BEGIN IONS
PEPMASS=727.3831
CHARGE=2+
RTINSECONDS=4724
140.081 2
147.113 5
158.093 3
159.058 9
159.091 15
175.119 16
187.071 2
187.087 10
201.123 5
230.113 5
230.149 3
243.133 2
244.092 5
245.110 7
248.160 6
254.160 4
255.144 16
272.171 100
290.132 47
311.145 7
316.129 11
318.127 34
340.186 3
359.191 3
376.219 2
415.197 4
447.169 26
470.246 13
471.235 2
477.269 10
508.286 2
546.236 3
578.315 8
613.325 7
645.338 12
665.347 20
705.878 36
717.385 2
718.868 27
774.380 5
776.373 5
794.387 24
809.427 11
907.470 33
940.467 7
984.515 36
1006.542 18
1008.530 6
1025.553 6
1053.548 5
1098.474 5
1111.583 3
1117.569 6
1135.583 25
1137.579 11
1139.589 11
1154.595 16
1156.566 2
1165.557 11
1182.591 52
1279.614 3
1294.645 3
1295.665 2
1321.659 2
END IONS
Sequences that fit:
- [Carbamyl]-VNGRPLEMIEPR (confidence 90%)
Chemical formula: C61H104N20O19S
Calculated monoisotopic mass: 1452.7507 Da
Precursor mass error: +0.6 ppm
Explained intensity: 43%
Order taken from the database: V1-R4, P5-L6
Fragment annotation:
y2: 272.171
b10: 1182.591
y8: 984.515
p-17(2+): 718.868
y2-17: 255.144
y1: 175.119
a10: 1154.595
b4: 470.246
y5: 645.338
b7: 809.427
b10-17: 1165.557
b8: 940.467
a9: 1025.553
y6: 774.380
b9: 1053.548
y2-18: 254.160
y11-17: 1294.645
PLE internal: 340.186
y1-17: 158.093

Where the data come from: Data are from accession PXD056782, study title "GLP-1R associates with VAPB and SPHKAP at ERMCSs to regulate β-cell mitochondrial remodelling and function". The sample was obtained from Rattus norvegicus. Digest: trypsin. MS/MS on Q Exactive, fragmentation by HCD.